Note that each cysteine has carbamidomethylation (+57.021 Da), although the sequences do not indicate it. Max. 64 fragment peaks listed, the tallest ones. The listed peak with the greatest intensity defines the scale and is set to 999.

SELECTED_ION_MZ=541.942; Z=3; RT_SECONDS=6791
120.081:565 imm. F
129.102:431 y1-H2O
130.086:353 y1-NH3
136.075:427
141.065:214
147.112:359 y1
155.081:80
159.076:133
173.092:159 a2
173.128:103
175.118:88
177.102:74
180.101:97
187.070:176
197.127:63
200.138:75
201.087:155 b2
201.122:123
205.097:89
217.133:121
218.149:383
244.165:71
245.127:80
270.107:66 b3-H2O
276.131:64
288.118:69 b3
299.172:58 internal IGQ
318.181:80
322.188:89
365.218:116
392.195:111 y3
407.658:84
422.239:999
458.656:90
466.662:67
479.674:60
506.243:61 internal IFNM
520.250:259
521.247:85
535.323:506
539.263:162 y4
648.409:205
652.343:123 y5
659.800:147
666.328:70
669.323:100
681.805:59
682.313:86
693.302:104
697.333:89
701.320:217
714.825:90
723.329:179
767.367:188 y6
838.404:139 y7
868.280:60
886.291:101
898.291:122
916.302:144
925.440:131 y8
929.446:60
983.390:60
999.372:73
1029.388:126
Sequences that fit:
1) AESIGQLSADIFNMK | 99%
Modifications: none; Calculated monoisotopic mass: 1622.7974 Da; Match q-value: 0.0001; Measured neutral mass: 1622.804 Da

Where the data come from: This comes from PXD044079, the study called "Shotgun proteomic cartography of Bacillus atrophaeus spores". Organism: Bacillus atrophaeus ATCC 9372. Recorded for this sample: strain: ATCC 9372; material: spores; extract: SDS-PAGE single band, trypsin digest. Proteins were subjected to digestion with trypsin. The experiment used Q Exactive HF as its mass spectrometer.